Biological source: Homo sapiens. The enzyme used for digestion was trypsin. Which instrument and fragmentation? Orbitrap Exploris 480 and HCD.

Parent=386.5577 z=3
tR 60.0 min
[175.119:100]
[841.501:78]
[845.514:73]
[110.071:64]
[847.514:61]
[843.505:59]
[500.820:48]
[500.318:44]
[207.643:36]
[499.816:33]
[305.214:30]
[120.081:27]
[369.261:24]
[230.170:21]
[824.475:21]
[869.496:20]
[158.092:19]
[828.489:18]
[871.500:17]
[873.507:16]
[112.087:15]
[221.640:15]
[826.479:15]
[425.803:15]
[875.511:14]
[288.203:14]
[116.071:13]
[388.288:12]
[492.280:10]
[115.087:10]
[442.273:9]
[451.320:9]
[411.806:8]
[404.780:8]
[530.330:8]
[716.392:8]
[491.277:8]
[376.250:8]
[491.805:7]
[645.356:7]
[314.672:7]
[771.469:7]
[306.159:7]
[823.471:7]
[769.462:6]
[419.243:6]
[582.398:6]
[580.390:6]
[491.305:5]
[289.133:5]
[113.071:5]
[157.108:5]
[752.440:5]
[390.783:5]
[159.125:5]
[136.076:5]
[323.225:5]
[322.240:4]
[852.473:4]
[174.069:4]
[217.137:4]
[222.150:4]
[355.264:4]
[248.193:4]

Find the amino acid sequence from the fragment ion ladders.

The precursor at m/z 386.5577 with charge 3+ has a neutral mass of 1156.651 Da.

Starting from water plus a proton (19.018), the y series reads from the C-terminus:
y1 175.119: +156.101 = R
y2 288.203: +113.084 = L/I
y4 530.330: +242.127 = a gap consistent with E + L/I
y5 645.356: +115.026 = D
y6 716.392: +71.036 = A
Final y -> MH+: 441.27 = H with the terminal +304.21

The steps fix [+304.2071]-HAD{242.127}LR, where a mass stands for residues that they leave open. L = Leu or Ile.

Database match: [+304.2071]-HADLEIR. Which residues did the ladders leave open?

LE weighs 242.127, for the gap of 242.127.
The whole peptide comes to 1156.653 Da, against 1156.651 measured.

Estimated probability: 95%
Peaks accounted for:
110.071  imm. H
112.087  imm. R-NH3
157.108  y1-H2O
158.092  y1-NH3
175.119  y1
221.640  b1 2+
288.203  y2
305.214  whole tag
314.672  b3 2+
442.273  b1
492.280  b6 2+
530.330  y4
645.356  y5
716.392  y6